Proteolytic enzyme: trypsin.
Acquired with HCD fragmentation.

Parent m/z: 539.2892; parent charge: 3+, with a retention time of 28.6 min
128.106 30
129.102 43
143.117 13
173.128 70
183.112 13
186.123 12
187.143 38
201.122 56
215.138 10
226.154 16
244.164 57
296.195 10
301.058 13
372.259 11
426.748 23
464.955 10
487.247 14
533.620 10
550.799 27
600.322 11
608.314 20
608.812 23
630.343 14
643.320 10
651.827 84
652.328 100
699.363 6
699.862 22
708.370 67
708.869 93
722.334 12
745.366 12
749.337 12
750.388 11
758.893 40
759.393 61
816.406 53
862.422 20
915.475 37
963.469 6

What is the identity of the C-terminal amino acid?
Lysine, i.e. K.

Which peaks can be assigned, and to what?
y2 +PK = 244.164, y3 +K = 372.259, y5 +EE = 630.343, y6 +D = 745.366, y7 +A = 816.406, y8 +V = 915.475, y10²⁺ +GK = 550.799, y11²⁺ +D = 608.314, y12²⁺ +S = 651.827, y13²⁺ +I = 708.370, y14²⁺ +T = 758.893, b2 +VT = 201.122, y1-H2O = 129.102, y2-H2O = 226.154, y12-NH3²⁺ = 643.320, y13-H2O²⁺ = 699.363, y13-NH3²⁺ = 699.862, b2-H2O = 183.112, b3-H2O = 296.195, a2 = 173.128, internal GK = 186.123, internal TI-CO = 187.143, internal TI = 215.138, y11²⁺ 13C = 608.812, y12²⁺ 13C = 652.328, y13²⁺ 13C = 708.869, y14²⁺ 13C = 759.393

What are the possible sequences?
1. VTISDGKVADEEKPK (99%)